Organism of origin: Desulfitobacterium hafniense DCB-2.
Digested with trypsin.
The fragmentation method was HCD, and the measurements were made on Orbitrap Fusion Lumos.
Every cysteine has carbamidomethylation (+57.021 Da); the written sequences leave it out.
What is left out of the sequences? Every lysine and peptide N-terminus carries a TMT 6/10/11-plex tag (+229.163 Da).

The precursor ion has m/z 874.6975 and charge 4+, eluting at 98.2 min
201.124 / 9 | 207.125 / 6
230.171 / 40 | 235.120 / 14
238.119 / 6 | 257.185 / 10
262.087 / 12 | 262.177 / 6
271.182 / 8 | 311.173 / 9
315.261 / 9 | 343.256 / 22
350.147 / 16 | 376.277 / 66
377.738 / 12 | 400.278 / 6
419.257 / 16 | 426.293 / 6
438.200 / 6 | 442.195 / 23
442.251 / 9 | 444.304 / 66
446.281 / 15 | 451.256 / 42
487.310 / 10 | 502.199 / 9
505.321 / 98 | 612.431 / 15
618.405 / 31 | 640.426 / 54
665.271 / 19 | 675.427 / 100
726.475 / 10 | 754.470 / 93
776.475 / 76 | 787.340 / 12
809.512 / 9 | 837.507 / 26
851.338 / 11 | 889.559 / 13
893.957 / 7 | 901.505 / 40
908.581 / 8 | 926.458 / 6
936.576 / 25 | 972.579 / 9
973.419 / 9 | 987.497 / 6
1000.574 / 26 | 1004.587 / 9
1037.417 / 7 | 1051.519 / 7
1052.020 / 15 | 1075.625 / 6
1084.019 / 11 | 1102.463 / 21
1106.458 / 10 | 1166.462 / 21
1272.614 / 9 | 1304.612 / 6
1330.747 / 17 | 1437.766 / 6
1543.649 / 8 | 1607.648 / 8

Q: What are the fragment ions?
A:
376.277	y1 +K
505.321	y2 +E
618.405	y3 +L
675.427	y4 +G
776.475	y5 +T
889.559	y6 +I
1004.587	y7 +D
1075.625	y8 +A
1330.747	y11 +PSA
343.256	b1 +I
444.304	b2 +T
640.426	b4 +PV
754.470	b5 +N
901.505	b6 +M(ox)
1000.574	b7 +V
487.310	y2-H2O
426.293	b2-H2O
837.507	b6-CH4SO
936.576	b7-CH4SO
1437.766	b12-CH4SO
315.261	a1
612.431	a4
726.475	a5
972.579	a7
207.125	int(PH-CO)
235.120	int(PH)
262.087	int(NM(ox))
311.173	int(PVN)
350.147	int(PHD)
442.195	int(PSAAD)
502.199	int(PAGM(ox)E)
665.271	int(PHDWE)
230.171	tag ion

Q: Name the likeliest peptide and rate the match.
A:
* ITPVNM(ox)VPAGM(ox)EPHDWEPSAADITGLEK (prob. 0.99)

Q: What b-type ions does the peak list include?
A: b1, b2, b4, b5, b6 and b7.

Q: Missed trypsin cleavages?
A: No missed sites.

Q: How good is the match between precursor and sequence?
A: The mass error is +4.0 ppm, as the calculated m/z is 874.6940.

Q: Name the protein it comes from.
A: Periplasmic solute binding protein (Dhaf_0042, B8FY06), residues 63 to 90.